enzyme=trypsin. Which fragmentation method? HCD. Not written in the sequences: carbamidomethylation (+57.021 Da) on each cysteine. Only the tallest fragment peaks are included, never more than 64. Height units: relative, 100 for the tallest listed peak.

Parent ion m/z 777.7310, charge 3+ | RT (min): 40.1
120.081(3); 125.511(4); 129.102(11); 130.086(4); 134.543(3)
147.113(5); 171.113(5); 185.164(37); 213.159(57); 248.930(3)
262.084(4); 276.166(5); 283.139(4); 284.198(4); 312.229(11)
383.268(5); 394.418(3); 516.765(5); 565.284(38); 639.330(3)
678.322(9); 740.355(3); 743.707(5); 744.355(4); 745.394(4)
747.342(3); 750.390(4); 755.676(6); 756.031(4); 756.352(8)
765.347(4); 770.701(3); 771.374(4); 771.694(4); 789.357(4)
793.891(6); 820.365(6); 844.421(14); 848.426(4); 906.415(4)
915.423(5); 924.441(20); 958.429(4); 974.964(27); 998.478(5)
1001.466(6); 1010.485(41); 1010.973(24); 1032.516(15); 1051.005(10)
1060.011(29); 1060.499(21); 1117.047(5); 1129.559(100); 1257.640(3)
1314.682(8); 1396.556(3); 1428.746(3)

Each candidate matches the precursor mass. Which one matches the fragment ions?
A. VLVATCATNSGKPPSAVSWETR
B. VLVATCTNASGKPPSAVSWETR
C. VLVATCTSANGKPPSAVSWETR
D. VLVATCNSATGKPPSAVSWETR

The answer is C, VLVATCTSANGKPPSAVSWETR.

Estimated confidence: 0.99
Marked peaks: 276.166 y2, 678.322 y5, 848.426 y7, 1032.516 y9, 516.765 y9(2+), 1129.559 y10, 565.284 y10(2+), 1257.640 y11, 1314.682 y12, 1428.746 y13, 750.390 y14(2+), 793.891 y15(2+), 844.421 y16(2+), 924.441 y17(2+), 974.964 y18(2+), 1010.485 y19(2+), 1060.011 y20(2+), 213.159 b2, 312.229 b3, 383.268 b4, 745.394 b7, 915.423 y17-H2O(2+), 1001.466 y19-H2O(2+), 1051.005 y20-H2O(2+), 185.164 a2, 171.113 internal VA, 262.084 internal TC, 284.198 internal LVA